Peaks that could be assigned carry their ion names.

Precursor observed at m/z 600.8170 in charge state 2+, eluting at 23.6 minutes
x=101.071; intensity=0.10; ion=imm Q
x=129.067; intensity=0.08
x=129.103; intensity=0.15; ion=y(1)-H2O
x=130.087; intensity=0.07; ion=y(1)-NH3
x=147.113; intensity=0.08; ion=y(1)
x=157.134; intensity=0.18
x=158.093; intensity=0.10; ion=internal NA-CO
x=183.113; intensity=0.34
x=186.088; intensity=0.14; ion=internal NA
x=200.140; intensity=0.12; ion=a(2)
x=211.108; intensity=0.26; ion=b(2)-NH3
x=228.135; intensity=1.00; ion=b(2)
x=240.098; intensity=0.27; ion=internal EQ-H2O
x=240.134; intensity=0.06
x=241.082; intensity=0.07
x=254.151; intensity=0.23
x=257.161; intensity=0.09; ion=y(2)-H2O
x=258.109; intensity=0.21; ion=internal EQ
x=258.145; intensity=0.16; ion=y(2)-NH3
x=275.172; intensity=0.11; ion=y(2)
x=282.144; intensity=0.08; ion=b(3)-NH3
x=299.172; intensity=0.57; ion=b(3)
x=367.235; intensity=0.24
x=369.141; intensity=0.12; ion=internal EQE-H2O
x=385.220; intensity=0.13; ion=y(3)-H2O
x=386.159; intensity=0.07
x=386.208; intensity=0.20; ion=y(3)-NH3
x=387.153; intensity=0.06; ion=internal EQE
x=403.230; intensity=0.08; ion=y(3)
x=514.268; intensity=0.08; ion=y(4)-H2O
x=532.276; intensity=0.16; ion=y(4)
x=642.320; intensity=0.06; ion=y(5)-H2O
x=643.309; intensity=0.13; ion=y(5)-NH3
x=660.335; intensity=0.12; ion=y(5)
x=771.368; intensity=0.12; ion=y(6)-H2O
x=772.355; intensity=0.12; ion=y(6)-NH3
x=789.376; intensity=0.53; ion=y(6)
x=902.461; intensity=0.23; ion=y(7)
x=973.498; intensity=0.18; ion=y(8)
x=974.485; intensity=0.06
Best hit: LNAIEQEQQK, very high, 99%
Mods: none; Formula: C50H85N15O19; Matched intensity: 81%; Protein: Peptidase S24-like protein (TPHV1_30110, A0A0B7GZ27); Protein positions: 102-111; Precursor neutral mass: 1199.619 Da

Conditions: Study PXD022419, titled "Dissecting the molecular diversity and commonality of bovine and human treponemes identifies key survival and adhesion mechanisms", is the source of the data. enzyme=trypsin. Spectrometer: Q Exactive.